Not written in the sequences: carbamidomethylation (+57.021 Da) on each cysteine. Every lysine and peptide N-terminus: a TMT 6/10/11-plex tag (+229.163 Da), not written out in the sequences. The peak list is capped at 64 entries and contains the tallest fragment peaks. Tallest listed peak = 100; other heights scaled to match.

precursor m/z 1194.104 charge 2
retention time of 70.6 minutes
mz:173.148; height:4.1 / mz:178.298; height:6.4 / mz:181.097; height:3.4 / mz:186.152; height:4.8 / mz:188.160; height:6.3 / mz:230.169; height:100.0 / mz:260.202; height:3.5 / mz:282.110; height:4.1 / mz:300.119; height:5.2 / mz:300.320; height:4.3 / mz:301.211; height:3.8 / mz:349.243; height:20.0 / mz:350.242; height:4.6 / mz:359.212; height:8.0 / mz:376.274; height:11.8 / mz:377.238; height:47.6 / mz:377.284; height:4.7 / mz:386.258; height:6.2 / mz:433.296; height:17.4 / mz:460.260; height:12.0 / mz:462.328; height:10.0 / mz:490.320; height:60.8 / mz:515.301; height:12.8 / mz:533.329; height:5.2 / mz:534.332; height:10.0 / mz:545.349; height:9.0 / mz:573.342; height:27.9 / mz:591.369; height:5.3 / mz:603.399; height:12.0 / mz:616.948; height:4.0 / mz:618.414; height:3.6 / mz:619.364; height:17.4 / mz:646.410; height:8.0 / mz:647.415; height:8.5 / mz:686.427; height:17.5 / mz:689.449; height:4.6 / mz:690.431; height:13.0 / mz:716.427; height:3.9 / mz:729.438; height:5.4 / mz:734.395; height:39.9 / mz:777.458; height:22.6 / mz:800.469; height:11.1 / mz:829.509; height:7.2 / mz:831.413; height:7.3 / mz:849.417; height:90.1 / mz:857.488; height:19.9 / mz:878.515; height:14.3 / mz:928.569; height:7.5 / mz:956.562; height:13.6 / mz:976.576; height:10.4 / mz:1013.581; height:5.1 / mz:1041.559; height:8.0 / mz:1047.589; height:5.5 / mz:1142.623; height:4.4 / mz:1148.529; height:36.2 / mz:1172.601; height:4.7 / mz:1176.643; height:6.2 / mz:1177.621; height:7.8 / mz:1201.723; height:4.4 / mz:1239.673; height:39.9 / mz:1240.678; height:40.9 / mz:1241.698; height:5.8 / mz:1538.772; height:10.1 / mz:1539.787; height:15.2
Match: FLEDDPSDPTYTSSLGGK
P(correct): 0.99
Modified residues: only the fixed ones; Formula: C100[13C]8H165N21[15N]2O37; Intensity explained: 68%; Bonds covered: 13 of 17; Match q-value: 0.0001; Measured neutral mass: 2386.193 Da; Order not shown by the fragments: P6-D8, T10-Y11, L15-G16
What each peak is:
- 230.17: cleaved tag
- 282.11: int. DPS-H2O
- 300.12: int. DPS
- 349.24: a1
- 376.27: y1
- 377.24: b1
- 433.30: y2
- 462.33: a2
- 490.32: b2
- 591.37: a3
- 603.40: y4
- 619.36: b3
- 690.43: y5
- 734.40: b4
- 777.46: y6
- 831.41: b5-H2O
- 849.42: b5
- 878.52: y7
- 1142.62: y9
- 1148.53: b8
- 1239.67: y10
- 1240.68: y10 isotope
- 1538.77: y13
- 1539.79: y13 isotope

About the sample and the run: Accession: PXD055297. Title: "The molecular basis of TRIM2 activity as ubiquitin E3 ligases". The study's record names Homo sapiens and Mus musculus. The study identifies ubiquitination substrates of the E3 ligase TRIM2 with ubiquitin-specific proximity labelling and TMT proteomics in transfected HEK293-T cells, maps TMEM106B ubiquitination sites and interactors, and profiles the full proteome of wild type versus TRIM2/TRIM3 double knockout mouse stem cell-derived neurons. Experimental condition: method: TMT isobaric labelling, high pH reversed-phase fractionation, nanoLC-MS/MS DDA; fraction: fraction 11. The peptides come from proteins digested with trypsin. The spectra were recorded with HCD fragmentation.